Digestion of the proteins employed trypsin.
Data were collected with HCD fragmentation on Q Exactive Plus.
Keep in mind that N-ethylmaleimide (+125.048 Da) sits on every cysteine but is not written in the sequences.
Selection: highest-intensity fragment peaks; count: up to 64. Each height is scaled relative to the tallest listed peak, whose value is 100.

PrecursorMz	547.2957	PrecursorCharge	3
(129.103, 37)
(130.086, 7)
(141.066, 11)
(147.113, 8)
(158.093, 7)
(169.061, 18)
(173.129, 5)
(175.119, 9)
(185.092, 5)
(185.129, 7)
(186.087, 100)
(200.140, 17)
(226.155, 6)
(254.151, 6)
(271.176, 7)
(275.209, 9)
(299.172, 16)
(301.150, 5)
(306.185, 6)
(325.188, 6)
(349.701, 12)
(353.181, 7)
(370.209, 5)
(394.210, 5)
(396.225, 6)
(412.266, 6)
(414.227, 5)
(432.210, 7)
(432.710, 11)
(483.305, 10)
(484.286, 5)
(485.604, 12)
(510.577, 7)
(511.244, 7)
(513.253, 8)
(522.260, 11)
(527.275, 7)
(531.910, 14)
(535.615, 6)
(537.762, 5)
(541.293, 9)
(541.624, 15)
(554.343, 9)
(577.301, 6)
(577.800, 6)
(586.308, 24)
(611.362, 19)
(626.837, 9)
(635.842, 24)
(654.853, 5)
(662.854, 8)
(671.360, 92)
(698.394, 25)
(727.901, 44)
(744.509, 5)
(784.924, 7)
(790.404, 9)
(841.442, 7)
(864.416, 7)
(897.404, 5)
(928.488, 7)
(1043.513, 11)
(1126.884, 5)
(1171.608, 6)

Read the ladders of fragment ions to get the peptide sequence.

Precursor record: m/z 547.2957 | charge 3+ | neutral mass 1638.865 Da.

Beginning at water plus a proton (19.018), read the y ions from the C-terminus:
y1 147.113: +128.095 = K
y2 275.209: +128.096 = K
y3 412.266: +137.057 = H
y4 483.305: +71.039 = A
y5 554.343: +71.038 = A
y6 611.362: +57.019 = G
y7 698.394: +87.032 = S
y9 928.488: +230.094 = a gap that may be E + T, or M + V (this step gives no order)
y10 1043.513: +115.025 = D
y11 1171.608: +128.095 = K
Interval from the last y ion to the full peptide (MH+): 468.26 = a gap, left open

The b series is read from the N-terminus and starts from a proton (1.007):
b2 186.087: +185.080 = a gap that may be A + N, or G + Q (this step gives no order)
b3 299.172: +113.085 = L/I
b4 370.209: +71.037 = A
b 841.442: +471.233 = a gap, left open

b 370.209 plus y 1171.608 differs from the neutral mass plus two protons by 99.06 = V
b 841.442 plus y 928.488 differs from the neutral mass plus two protons by 129.05 = E
b 841.442 plus y 698.394 differs from the neutral mass plus two protons by 101.04 = T

What the steps support is [185.080 Da]LAVKDETSGAAHKK; they leave the rest open. I and L are not distinguished.

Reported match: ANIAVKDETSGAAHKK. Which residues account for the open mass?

The gap of 185.080 is AN, calculated 185.080.
Whole peptide: calculated 1638.869 Da, measured 1638.865.

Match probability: 99%
Peak annotations:
ion	m/z
y1	147.113
y2	275.209
y3	412.266
y4	483.305
y5	554.343
y6	611.362
y6++	306.185
y7	698.394
y7++	349.701
y9	928.488
y10	1043.513
y10++	522.260
y11	1171.608
y11++	586.308
y12++	635.842
y13++	671.360
y14++	727.901
y14+++	485.604
y15++	784.924
b2	186.087
b3	299.172
b4	370.209
b8	841.442
y1-H2O	129.103
y1-NH3	130.086
y10-H2O++	513.253
y11-H2O++	577.301
y12-H2O++	626.837
b2-NH3	169.061
b4-NH3	353.181
a2	158.093
a3	271.176
precursor-H2O+++	541.293
precursor-NH3+++	541.624
internal IA	185.129
y11-H2O++ iso1	577.800